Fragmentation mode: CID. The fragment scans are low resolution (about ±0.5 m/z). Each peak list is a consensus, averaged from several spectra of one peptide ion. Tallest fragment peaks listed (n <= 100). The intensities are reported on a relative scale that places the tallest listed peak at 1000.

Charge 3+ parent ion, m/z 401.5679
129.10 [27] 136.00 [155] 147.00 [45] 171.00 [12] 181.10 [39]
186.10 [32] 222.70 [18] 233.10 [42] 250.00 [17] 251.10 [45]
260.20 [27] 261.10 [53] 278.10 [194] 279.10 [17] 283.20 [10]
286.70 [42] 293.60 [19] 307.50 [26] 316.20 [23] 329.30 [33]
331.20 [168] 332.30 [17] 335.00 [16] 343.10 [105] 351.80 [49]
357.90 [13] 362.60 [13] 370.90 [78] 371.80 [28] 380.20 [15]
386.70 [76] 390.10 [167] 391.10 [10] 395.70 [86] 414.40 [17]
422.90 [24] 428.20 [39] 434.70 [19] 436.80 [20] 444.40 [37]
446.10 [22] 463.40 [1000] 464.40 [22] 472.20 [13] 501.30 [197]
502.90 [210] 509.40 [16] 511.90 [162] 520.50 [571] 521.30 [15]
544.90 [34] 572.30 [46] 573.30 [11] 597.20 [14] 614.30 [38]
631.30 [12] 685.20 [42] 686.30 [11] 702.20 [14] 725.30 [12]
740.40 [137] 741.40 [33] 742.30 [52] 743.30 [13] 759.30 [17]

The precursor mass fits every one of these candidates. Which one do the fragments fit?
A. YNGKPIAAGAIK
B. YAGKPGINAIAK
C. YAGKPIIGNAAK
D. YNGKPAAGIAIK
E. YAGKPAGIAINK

(D)

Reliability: 0.99
Ions assigned: 129.10 = y1-H2O; 136.00 = imm. Y; 147.00 = y1; 251.10 = y5++; 260.20 = y2; 261.10 = b2-NH3; 278.10 = b2; 286.70 = y6++; 316.20 = b6++; 331.20 = y3; 343.10 = b7-NH3++ or b7-H2O++; 351.80 = b7++; 370.90 = y8++; 395.70 = prec-H2O+++; 444.40 = y4; 463.40 = y10++; 501.30 = y5; 511.90 = y11-NH3++; 520.50 = y11++; 572.30 = y6; 573.30 = y6 13C; 614.30 = b6-NH3; 740.40 = y8; 742.30 = b8-NH3; 743.30 = b8-NH3 13C